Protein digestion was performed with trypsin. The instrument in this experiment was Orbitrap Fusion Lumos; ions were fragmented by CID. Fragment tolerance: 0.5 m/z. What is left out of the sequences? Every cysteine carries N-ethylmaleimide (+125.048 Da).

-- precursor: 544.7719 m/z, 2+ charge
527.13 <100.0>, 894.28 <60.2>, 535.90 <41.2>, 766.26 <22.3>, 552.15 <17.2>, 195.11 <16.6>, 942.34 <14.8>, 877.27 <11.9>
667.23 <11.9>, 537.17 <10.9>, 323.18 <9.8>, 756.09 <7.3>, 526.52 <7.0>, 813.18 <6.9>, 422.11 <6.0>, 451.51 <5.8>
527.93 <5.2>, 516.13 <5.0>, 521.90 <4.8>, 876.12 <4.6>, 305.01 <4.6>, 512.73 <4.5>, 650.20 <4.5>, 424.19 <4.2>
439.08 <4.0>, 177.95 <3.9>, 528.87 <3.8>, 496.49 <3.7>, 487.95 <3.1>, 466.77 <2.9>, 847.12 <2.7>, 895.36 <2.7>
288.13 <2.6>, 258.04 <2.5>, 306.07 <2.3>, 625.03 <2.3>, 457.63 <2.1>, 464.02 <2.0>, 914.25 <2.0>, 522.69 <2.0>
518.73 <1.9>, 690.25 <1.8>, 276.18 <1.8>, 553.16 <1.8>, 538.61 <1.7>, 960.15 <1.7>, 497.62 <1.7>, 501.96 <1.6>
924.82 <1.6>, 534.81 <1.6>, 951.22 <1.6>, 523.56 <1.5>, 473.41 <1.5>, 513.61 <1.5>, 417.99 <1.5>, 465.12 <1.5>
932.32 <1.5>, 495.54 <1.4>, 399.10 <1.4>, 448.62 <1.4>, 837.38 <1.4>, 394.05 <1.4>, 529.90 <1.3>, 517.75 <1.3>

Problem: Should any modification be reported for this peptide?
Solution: No, none to report.

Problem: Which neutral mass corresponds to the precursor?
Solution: First m/z − 1.00728, then × 2: 1087.529 Da.

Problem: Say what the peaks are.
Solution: 177.95: b2-NH3+, 195.11: b2+, 258.04: y2-H2O+, 305.01: b3-H2O+, 323.18: b3+, 439.08: y3+, 516.13: y8++, 535.90: precursor-H2O++, 537.17: b5+, 552.15: y4+, 553.16: y4+ isotope, 667.23: y5+, 766.26: y6+, 813.18: b7+, 877.27: y7-NH3+, 894.28: y7+, 895.36: y7+ isotope, 942.34: b8+

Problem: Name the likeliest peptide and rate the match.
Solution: GHQVDLYEK
Estimated confidence: 0.99
Close rivals: -

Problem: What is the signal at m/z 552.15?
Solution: That's y4+ at m/z 552.15, in other words the last 4 residues (LYEK), charge 1+.